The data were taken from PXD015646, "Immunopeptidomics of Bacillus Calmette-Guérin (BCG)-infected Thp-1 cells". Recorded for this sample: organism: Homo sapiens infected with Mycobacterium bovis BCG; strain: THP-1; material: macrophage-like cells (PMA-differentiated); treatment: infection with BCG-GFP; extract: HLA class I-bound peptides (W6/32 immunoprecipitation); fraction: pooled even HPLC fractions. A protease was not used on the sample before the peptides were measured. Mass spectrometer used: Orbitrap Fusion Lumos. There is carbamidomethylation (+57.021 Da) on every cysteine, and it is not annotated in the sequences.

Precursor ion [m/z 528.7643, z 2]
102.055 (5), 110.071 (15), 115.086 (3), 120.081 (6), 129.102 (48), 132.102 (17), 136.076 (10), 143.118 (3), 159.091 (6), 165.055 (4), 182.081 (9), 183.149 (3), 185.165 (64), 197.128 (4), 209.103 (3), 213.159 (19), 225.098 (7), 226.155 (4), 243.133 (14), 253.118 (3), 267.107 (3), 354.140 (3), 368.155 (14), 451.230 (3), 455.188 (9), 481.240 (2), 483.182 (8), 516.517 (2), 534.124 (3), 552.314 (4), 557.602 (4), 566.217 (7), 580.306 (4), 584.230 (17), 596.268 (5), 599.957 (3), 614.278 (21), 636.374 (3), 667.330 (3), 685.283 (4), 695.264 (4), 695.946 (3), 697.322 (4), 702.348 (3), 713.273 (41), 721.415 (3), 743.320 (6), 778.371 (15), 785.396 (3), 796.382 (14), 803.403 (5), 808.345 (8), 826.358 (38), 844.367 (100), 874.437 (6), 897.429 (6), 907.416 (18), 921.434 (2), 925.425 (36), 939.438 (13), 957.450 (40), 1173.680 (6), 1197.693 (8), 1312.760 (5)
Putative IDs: {"VLTEHSEEL": "99%"}
Modifications: none; Formula: C45H73N11O18; Calculated monoisotopic mass: 1055.5135 Da; Mass error: +0.5 ppm; Share of listed intensity explained: 66%; Source protein: Rho guanine nucleotide exchange factor 7 (ARHGEF7, Q14155); Precursor neutral mass: 1055.514 Da
Fragment annotation: y1 = 132.102, y5 = 614.278, y6 = 743.320, y7 = 844.367, y8 = 957.450, b2 = 213.159, b5 = 580.306, b7 = 796.382, b8 = 925.425, y2-H2O = 243.133, y5-H2O = 596.268, y7-H2O = 826.358, y8-H2O = 939.438, b7-H2O = 778.371, b8-H2O = 907.416, a2 = 185.165, a5 = 552.314, a8 = 897.429, int. HS = 225.098, int. EH = 267.107, int. EHS = 354.140, int. TEH = 368.155, int. TEHS = 455.188, int. LTEH = 481.240, int. EHSE = 483.182, imm E = 102.055, imm H = 110.071